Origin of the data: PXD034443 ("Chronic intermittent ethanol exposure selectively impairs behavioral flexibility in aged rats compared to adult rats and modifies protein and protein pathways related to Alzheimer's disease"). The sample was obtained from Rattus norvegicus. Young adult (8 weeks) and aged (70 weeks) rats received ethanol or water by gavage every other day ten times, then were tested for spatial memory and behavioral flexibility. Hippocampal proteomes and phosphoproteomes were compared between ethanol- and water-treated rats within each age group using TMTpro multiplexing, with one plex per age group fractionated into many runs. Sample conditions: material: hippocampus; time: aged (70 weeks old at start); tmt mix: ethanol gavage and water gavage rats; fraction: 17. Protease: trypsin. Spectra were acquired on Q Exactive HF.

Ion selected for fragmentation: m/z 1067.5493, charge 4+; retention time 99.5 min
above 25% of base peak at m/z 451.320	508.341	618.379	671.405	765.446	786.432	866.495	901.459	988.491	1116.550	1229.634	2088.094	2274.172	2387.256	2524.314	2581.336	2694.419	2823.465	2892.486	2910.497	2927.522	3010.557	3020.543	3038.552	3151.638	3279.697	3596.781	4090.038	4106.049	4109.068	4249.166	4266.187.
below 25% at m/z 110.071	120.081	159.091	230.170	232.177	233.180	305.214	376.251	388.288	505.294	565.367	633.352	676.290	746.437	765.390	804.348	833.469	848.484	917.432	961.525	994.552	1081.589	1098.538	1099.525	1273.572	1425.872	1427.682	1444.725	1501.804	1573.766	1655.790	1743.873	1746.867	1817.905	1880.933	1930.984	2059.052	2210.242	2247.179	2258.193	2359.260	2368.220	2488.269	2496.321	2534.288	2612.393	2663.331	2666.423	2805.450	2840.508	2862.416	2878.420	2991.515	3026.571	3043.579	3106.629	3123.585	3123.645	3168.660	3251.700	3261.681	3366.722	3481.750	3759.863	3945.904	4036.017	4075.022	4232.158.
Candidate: (tmtpro)-AELFTQSC(cam)ADLDK(tmtpro)WLHGLESQIQSDDYGK(tmtpro)
Reliability: 0.99
Close rivals: none in contention
PTMs: a TMTpro tag on the N-terminus, carbamidomethylation on C8, a TMTpro tag on K13 and a TMTpro tag on K29
Elemental formula: C170[13C]21H295N41[15N]6O60S
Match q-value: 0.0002
Source protein: Spectrin beta chain (Sptbn1, A6JQC5)
Location: 1382-1410
Species: Rattus norvegicus
Measured neutral mass: 4266.168 Da
Peaks accounted for:
451.320,y1
508.341,y2
671.405,y3
786.432,y4
901.459,y5
988.491,y6
1116.550,y7
1229.634,y8
1444.725,y10
1573.766,y11
1743.873,y13
1880.933,y14
2612.393,y17
2840.508,y19
3026.571,y21
376.251,b1
505.294,b2
618.379,b3
765.446,b4
866.495,b5
994.552,b6
1081.589,b7
1427.682,b10
1655.790,b12
2088.094,b13
2274.172,b14
2387.256,b15
2524.314,b16
2581.336,b17
2694.419,b18
2823.465,b19
2910.497,b20
3038.552,b21
3151.638,b22
3279.697,b23
3366.722,b24
3481.750,b25
3596.781,b26
3759.863,b27
1098.538,y7-H2O
1099.525,y7-NH3
848.484,b5-H2O
2805.450,b19-H2O
2892.486,b20-H2O
3020.543,b21-H2O
3261.681,b23-H2O
2359.260,a15
2496.321,a16
2666.423,a18
3010.557,a21
3123.645,a22
3251.700,a23
110.071,H immonium
120.081,F immonium
159.091,W immonium
305.214,whole tag